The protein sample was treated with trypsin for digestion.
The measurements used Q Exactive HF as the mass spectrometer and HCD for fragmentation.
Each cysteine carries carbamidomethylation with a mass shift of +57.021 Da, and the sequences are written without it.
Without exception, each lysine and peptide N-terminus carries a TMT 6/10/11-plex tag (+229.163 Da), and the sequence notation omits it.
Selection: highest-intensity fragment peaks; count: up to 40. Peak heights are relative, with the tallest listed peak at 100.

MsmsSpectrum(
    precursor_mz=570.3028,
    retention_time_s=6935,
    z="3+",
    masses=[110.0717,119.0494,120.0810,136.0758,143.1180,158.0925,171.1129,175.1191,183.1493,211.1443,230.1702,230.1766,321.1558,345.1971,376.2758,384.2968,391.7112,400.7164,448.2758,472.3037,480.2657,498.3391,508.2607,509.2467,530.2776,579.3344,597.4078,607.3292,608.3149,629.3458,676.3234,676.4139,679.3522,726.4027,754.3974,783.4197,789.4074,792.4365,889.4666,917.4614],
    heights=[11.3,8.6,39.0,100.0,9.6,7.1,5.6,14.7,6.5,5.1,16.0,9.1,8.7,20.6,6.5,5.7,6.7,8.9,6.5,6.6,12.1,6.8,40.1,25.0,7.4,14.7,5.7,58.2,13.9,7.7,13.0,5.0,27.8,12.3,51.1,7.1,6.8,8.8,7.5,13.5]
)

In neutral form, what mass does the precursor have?
With 1.00728 as the proton mass, (m/z − 1.00728) × 3 = 1707.887 Da.

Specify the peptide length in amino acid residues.
The peptide has 12 residues.

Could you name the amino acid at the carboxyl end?
The residue is arginine (R).

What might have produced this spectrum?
{"DYVFYLAVGNYR": "99%"}

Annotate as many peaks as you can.
120.0810 imm. F; 136.0758 imm. Y; 143.1180 int AV-CO; 158.0925 y1-NH3; 171.1129 int AV; 175.1191 y1; 230.1702 whole tag; 321.1558 y2-NH3; 345.1971 b1; 480.2657 a2; 508.2607 b2; 509.2467 y4; 579.3344 a3; 607.3292 b3; 608.3149 y5; 679.3522 y6; 726.4027 a4; 754.3974 b4; 792.4365 y7; 889.4666 a5; 917.4614 b5

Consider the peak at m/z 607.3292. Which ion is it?
m/z 607.3292 is b3: the first 3 residues (DYV), charge 1+.

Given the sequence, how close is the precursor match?
Taking 570.3014 as the calculated m/z, the error equals +2.5 ppm.

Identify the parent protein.
Mitochondrial fission 1 protein (FIS1, Q9Y3D6), residues 72 to 83.

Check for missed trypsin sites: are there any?
No.